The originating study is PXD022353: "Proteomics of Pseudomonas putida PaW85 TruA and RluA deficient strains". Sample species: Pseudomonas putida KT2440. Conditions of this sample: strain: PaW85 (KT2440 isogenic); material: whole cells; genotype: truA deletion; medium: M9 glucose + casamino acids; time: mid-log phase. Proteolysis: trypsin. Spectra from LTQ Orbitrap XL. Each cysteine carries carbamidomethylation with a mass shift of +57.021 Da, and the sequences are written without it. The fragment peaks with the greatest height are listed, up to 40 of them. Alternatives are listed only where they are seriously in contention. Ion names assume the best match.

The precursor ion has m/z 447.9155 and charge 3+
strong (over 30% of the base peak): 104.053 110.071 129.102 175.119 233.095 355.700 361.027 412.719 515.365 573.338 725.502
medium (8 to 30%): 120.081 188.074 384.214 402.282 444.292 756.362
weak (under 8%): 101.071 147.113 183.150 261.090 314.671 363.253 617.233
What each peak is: 101.071 immonium Q, 104.053 immonium M, 175.119 y1, 233.095 a2, 261.090 b2, 363.253 y6^2, 402.282 y3, 515.365 y4, 617.233 b5, 725.502 y6
Possible sequences:
- MENNQPIIVKR: high
Formula: C57H100N18O17S
Theoretical neutral mass: 1340.7235 Da
Mass error: +0.9 ppm
Intensity explained: 51%
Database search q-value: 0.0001
Protein's organism: Pseudomonas putida
Precursor neutral mass: 1340.725 Da